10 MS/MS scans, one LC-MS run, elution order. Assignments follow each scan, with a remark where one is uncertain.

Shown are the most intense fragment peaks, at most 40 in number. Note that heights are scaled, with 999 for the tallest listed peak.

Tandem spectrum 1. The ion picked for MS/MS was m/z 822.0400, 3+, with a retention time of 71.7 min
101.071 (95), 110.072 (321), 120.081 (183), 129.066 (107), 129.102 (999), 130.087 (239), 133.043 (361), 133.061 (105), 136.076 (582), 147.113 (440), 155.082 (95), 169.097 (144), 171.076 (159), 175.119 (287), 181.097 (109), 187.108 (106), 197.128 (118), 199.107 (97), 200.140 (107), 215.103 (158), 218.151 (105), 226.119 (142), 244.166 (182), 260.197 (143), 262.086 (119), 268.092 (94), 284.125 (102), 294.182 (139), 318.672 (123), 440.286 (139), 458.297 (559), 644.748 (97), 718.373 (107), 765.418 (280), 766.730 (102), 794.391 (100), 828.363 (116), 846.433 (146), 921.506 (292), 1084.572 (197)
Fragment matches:
129.102 y1-18
136.076 immonium Y
458.297 y4
147.113 y1
133.043 immonium C(cam)
921.506 y9
765.418 y7
130.087 y1-17
1084.572 y10
215.103 b2
260.197 y2
440.286 y4-18
187.108 a2
794.391 y14^2+
Assignment: VDC(cam)TANTN(deam)TC(cam)NKYGVSGYPTLK - 45%; VDC(cam)TAN(deam)TNTC(cam)NKYGVSGYPTLK - 30%; VDC(cam)TANTNTC(cam)N(deam)KYGVSGYPTLK - 10%
The fragments leave the site open.

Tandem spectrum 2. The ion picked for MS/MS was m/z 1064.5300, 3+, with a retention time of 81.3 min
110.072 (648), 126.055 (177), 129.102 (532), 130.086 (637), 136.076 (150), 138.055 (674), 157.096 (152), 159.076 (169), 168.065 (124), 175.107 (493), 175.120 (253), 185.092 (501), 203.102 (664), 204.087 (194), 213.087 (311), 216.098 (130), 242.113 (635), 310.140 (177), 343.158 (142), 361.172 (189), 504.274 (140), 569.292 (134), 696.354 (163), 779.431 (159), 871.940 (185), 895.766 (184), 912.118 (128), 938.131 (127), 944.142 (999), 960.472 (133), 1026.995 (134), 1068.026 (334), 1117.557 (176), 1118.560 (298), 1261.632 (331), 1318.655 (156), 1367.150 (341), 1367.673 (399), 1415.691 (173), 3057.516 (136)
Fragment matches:
203.102 b2
110.072 immonium H
130.086 y1-17
242.113 b3-18
129.102 y1-18
185.092 b2-18
175.107 a2
1068.026 y18^2+
1261.632 b23-18^2+
213.087 int. PD
361.172 b4
310.140 int. PPD
1117.557 y19^2+
1415.691 y25^2+
159.076 int. TG
779.431 y7
1318.655 y23^2+
136.076 immonium Y
343.158 b4-18
504.274 y5
216.098 int. SQ
Assignment: TTGTPPDSSLVTYELHSRPEQDKFSQAAK isolated at M+1 - 90%
Backbone bonds with an ion: 7 of 28

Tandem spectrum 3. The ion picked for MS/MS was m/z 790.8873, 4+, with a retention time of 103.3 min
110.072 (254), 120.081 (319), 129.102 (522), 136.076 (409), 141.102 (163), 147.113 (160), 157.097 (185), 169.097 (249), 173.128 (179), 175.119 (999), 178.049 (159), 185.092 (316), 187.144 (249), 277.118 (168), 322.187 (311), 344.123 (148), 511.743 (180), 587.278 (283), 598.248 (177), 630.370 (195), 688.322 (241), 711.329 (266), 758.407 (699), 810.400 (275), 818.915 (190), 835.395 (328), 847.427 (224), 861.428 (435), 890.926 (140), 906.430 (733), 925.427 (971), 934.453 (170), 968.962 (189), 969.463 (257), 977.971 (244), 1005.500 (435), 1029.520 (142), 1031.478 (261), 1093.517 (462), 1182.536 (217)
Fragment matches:
175.119 y1
925.427 b7
906.430 b25^3+
1093.517 b9
861.428 b7-64
1005.500 y8
136.076 immonium Y
810.400 b6
711.329 b5
969.463 y18-17^2+
169.097 int. PA
977.971 y18^2+
847.427 y15^2+
630.370 y5
818.915 y14^2+
968.962 y18-18^2+
511.743 b8^2+
598.248 b4
934.453 y17^2+
141.102 int. PA-28
1029.520 b9-64
890.926 y16^2+
Assignment: RYMM(ox)IVDPAISSSGPAGSYRPYDEGLRR - 50%; RYM(ox)MIVDPAISSSGPAGSYRPYDEGLRR - 45%
The fragments leave the site open.

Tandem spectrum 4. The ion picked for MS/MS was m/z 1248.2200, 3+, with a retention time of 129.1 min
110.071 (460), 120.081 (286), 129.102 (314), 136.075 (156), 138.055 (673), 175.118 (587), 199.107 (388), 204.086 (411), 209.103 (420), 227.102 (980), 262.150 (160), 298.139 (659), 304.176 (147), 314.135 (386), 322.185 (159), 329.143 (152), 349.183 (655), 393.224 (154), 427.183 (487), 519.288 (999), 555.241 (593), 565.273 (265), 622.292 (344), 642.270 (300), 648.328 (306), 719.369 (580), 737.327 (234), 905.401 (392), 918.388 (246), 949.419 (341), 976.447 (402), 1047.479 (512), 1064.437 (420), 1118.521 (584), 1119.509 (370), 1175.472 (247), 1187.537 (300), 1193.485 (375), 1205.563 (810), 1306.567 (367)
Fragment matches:
519.288 y5
227.102 int. PE
1205.563 b14
298.139 int. PEA
349.183 y3
555.241 int. PEAEQ
175.118 y1
1118.521 b13
719.369 y7
1047.479 b12
427.183 int. PEAE
110.071 immonium H
209.103 b2
1064.437 y10
976.447 b11
905.401 b10
199.107 int. PE-28
314.135 int. SPE
1193.485 y11
1306.567 y12
622.292 b7
949.419 y9
648.328 y6
1187.537 b14-18
120.081 immonium F
565.273 b6
1175.472 y11-18
918.388 y17^2+
262.150 y2
322.185 b3
393.224 b4
329.143 int. AEQ
304.176 b3-18
Assignment: HALAGDGPGEAAASPEAEQFPESSELEDDDAEGLSSR isolated at M+1 - 90%
Backbone bonds with an ion: 21 of 36

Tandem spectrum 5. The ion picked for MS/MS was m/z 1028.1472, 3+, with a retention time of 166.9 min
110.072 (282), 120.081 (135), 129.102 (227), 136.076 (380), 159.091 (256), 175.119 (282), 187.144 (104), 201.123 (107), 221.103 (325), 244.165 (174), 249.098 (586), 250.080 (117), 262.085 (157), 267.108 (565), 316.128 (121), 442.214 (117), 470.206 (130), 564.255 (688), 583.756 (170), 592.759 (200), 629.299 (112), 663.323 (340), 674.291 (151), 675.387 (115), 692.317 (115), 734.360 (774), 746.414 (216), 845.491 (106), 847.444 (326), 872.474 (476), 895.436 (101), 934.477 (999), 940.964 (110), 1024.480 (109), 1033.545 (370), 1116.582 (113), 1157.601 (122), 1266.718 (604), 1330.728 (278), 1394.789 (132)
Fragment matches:
934.477 y9
734.360 y7
564.255 y5
249.098 b2-18
267.108 b2
136.076 immonium Y
1033.545 y10
663.323 y6
847.444 y8
175.119 y1
110.072 immonium H
592.759 b9^2+
583.756 b9-18^2+
262.085 int. NM(ox)
674.291 b10^2+
120.081 immonium F
1116.582 y11-64
1024.480 b8
201.123 int. SI
895.436 b7
Assignment: EHPDRFIEC(cam)YIAEQNM(ox)VSIAVGC(cam)ATR - 90%
Backbone bonds with an ion: 12 of 25

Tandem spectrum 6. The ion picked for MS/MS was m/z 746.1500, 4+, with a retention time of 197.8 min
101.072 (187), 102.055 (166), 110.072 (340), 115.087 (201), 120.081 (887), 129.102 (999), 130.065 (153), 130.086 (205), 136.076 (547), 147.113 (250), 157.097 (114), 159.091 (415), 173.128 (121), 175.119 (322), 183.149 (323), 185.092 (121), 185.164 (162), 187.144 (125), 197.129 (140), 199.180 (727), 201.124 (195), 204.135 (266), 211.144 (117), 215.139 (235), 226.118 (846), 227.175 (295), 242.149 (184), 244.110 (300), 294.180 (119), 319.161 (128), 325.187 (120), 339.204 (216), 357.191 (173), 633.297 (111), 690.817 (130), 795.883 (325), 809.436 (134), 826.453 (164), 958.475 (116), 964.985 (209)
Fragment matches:
129.102 y1-18
120.081 immonium F
199.180 a2
159.091 immonium W
795.883 y13^2+
227.175 b2
204.135 y2
147.113 y1
339.204 int. PQL
964.985 y16^2+
130.086 y1-17
101.072 immonium Q
357.191 int. LGW
690.817 y11^2+
319.161 y3
325.187 int. VPQ
633.297 y5
Assignment: LLGWIQNKVPQLPITNFNRDWQDGK isolated at M+1 - 75%; LLGWIQN(deam)KVPQLPITNFNRDWQDGK - 10%; LLGWIQ(deam)NKVPQLPITNFNRDWQDGK - 5%

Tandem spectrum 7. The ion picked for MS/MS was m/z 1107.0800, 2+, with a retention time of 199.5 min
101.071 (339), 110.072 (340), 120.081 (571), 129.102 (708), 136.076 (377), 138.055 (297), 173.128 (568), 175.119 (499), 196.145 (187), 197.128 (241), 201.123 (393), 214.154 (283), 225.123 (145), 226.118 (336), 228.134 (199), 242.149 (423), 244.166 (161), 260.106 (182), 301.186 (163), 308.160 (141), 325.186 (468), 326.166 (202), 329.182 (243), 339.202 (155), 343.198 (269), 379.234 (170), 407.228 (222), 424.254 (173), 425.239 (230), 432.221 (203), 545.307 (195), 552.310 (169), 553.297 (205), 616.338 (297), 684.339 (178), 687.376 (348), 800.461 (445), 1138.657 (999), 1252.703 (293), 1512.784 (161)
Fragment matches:
1138.657 y10
173.128 int. TV-28
175.119 y1
325.186 b3-18
800.461 y7
242.149 b2
201.123 int. TV
687.376 y6
101.071 a1
226.118 int. PQ
616.338 y5
1252.703 y11
214.154 a2
343.198 b3
329.182 int. TVQ
425.239 b4-17
553.297 b5-17
432.221 y3
326.166 b3-17
228.134 int. VQ
545.307 y4
260.106 int. QM
684.339 b6-17
424.254 b4-18
552.310 b5-18
1512.784 y13
339.202 int. PQI
225.123 b2-17
Assignment: QLTVQMMQ(deam)NPQILAALQER - 90%; QLTVQMMQNPQILAALQER isolated at M+1 - 5%
Backbone bonds with an ion: 11 of 18

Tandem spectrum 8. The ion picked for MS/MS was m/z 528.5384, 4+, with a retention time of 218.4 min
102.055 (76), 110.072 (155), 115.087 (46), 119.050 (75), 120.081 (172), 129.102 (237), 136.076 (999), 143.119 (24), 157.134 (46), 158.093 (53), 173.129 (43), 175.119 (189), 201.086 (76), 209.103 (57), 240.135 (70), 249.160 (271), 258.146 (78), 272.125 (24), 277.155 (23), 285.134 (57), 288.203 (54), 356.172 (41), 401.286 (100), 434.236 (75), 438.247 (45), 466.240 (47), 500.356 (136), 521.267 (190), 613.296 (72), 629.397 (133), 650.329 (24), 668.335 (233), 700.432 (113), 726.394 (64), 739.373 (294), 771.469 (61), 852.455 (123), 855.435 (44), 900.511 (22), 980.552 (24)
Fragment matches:
136.076 immonium Y
739.373 y7
249.160 a2
668.335 y6
521.267 y5
175.119 y1
120.081 immonium F
110.072 immonium H
852.455 y8
258.146 int. EK
102.055 immonium E
434.236 y4
240.135 int. EK-18
209.103 int. AH
285.134 int. HF
158.093 y1-17
356.172 int. AHF
980.552 y9
650.329 y6-18
277.155 b2
Assignment: YLSGIAHFLEKLAFSSTAR - 90%
Backbone bonds with an ion: 8 of 18

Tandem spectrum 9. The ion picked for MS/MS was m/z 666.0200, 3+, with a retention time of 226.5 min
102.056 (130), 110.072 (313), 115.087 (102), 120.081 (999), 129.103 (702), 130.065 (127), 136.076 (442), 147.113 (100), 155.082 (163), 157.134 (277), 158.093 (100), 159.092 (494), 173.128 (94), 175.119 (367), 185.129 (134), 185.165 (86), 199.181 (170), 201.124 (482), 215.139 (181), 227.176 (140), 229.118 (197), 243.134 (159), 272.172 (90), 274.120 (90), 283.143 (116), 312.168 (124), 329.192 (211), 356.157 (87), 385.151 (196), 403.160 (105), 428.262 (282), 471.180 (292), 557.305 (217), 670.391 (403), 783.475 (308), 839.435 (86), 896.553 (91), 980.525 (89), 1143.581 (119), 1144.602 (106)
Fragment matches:
159.092 immonium W
670.391 y6
175.119 y1
783.475 y7
428.262 y4
557.305 y5
329.192 y3
385.151 b3-18
102.056 a1
312.168 y3-17
403.160 b3
158.093 y1-17
896.553 y8
272.172 y2
Assignment: ESWLLPGSN(deam)DLLLEVGPR - 80%; ESWLLPGSNDLLLEVGPR isolated at M+1 - 15%
Either deamidation, or the instrument picked a heavier isotope.

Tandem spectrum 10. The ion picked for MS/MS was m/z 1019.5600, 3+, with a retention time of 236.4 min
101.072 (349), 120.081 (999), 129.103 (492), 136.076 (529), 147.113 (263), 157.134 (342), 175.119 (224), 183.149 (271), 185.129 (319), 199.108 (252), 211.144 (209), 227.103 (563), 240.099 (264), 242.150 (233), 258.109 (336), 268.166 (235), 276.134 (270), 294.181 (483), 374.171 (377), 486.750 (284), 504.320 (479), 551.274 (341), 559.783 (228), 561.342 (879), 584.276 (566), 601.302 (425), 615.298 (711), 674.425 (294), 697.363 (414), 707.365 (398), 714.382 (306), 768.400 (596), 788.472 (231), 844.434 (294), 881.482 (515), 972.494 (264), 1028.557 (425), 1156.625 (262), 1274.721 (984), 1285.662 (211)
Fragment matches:
120.081 immonium F
1274.721 y11
561.342 y5
768.400 b7
227.103 int. PE
881.482 b8
129.103 y1-18
294.181 y2
504.320 y4
1028.557 b9
601.302 int. PEFLN
697.363 int. PSRQDI
707.365 b12^2+
374.171 int. PEF
101.072 immonium Q
157.134 a2
258.109 int. QE
185.129 b2
714.382 int. PEFLNI
674.425 y6
183.149 int. IP-28
276.134 int. FQ
240.099 int. QE-18
147.113 y1
1156.625 b10
199.108 int. PE-28
268.166 int. IGP
242.150 int. QL
788.472 y7
1285.662 b11
211.144 int. IP
Assignment: LAPSRQDIFQEQLAAIPEFLNIGPLFK isolated at M+1 - 90%
Backbone bonds with an ion: 14 of 26

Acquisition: Sample from Homo sapiens. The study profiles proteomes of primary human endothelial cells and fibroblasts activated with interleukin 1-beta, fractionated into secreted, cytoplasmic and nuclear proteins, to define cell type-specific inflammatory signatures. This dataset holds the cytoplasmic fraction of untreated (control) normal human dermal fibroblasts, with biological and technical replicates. Sample conditions: material: primary fibroblasts; treatment: untreated control; extract: cytoplasmic fraction; method: LC-MS/MS data-dependent, Q Exactive, label-free. Proteolysis was carried out with trypsin. These are HCD spectra.